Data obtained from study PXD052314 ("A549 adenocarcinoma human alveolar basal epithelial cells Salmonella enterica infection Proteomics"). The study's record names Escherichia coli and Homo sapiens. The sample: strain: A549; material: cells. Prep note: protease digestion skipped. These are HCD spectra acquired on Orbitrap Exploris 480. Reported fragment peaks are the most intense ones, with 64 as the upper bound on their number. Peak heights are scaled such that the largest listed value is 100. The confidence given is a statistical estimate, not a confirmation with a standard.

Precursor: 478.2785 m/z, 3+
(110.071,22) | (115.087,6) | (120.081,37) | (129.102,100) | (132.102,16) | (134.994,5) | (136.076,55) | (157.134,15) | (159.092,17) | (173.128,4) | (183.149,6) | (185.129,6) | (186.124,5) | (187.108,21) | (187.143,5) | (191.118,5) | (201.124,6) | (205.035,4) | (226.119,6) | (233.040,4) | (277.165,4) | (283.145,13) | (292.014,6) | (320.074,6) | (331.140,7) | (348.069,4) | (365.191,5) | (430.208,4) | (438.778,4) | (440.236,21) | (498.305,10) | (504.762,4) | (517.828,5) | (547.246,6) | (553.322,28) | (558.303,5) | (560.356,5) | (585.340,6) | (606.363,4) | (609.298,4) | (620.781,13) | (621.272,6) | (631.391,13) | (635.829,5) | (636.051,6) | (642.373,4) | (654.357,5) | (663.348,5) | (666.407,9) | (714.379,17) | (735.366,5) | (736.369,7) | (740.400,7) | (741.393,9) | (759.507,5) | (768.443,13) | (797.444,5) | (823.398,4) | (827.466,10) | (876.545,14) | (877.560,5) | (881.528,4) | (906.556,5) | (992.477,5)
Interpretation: RLLDSEIKIMKS, fairly confident, 90%
Mods: none
Formula: C62H113N17O19S
Calculated mass: 1431.8119 Da
Share of listed intensity explained: 8%
Bonds covered: 5 of 11
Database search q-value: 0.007
Protein: 26S proteasome regulatory subunit 6A (PSMC3, P17980)
Residues: 46-57
Protein's organism: Homo sapiens
Precursor neutral mass: 1431.814 Da
Order not shown by the fragments: R1-D4, K8-I9, M10-S12
Fragment assignments: {"365.191": "y_3", "498.305": "b_4", "585.340": "b_5", "606.363": "y_5", "714.379": "b_6", "827.466": "b_7"}
Probable co-eluting peptide: SGWVKPIIIGRHA [z=3] - b_3 331.140, b_4 430.208, y_4 440.236, y_5 553.322, b_5 558.303, y_6 666.407, b_7 768.443, y_8 876.545, b_8 881.528